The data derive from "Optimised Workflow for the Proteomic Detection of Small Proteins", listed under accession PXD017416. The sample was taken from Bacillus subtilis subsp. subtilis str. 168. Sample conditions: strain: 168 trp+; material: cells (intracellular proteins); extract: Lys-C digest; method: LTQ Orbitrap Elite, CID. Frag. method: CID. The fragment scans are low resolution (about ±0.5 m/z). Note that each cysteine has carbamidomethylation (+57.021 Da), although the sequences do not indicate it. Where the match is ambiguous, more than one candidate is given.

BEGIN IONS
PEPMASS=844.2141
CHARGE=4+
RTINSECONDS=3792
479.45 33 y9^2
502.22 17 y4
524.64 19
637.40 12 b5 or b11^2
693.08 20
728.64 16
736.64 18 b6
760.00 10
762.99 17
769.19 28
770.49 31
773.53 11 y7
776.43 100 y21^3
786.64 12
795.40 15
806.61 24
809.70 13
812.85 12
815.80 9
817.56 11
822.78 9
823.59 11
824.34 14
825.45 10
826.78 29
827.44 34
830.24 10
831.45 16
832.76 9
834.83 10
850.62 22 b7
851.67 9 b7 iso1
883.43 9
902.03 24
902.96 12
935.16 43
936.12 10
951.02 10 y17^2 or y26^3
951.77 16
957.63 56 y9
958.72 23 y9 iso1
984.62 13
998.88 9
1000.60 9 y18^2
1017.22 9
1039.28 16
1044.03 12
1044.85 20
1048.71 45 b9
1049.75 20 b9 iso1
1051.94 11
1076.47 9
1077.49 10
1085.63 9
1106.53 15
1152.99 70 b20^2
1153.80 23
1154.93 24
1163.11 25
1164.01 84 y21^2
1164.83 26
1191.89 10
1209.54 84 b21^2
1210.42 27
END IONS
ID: [Delta:H(2)C(2)]-RLIDIVNPTPQTVDALM[Oxidation]RLDLPSGVDIEIK
Confidence: fair
Precursor neutral mass: 3372.827 Da